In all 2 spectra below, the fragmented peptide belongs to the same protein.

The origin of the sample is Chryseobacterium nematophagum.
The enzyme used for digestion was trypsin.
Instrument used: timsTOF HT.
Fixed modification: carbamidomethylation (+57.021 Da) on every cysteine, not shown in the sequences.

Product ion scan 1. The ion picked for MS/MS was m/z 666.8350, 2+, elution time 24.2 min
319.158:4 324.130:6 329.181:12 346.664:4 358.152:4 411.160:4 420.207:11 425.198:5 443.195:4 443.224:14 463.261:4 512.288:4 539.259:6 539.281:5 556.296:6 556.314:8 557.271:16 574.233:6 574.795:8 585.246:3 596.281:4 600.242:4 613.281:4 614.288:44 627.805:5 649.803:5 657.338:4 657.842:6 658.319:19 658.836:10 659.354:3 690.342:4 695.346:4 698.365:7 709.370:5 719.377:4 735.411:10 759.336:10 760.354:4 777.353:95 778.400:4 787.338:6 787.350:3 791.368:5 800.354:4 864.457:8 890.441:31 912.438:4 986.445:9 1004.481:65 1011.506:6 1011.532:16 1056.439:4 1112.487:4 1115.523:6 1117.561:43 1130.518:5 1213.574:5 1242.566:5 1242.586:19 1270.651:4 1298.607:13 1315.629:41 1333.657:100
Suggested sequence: TNINIYGHTDGK
Match probability: 0.99
Explained peaks: 319.158 [y3]; 329.181 [b3]; 358.152 [int. YGH]; 411.160 [int. GHTD]; 420.207 [y4]; 443.224 [b4]; 539.259 [y5-H2O]; 539.281 [b5-NH3]; 556.314 [b5]; 557.271 [y5]; 596.281 [y6-H2O]; 614.288 [y6]; 658.319 [precursor-NH3++]; 719.377 [b6]; 759.336 [y7-H2O]; 777.353 [y7]; 890.441 [y8]; 1004.481 [y9]; 1112.487 [b10-NH3]; 1117.561 [y10]; 1213.574 [y11-H2O]

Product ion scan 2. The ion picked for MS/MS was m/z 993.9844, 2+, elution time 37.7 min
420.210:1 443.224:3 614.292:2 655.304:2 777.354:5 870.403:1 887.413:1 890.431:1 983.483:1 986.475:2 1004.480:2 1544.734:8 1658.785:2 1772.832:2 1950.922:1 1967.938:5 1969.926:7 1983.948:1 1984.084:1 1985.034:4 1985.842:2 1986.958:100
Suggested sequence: LTNNPDTNINIYGHTDGK
Match probability: 0.99
Explained peaks: 420.210 [y4]; 443.224 [b4]; 614.292 [y6]; 655.304 [b6]; 777.354 [y7]; 870.403 [b8]; 890.431 [y8]; 983.483 [b9]; 986.475 [y9-H2O]; 1004.480 [y9]; 1544.734 [y14]; 1658.785 [y15]; 1772.832 [y16]; 1986.958 [precursor]

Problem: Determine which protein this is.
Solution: Glycine zipper 2TM domain-containing protein (D1631_14620, A0A3M7LBG9).

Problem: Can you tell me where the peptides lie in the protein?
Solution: LTNNPDTNINIYGHTDGK (137-154), TNINIYGHTDGK (143-154).

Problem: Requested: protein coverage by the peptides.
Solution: Coverage 8% (18/230 residues).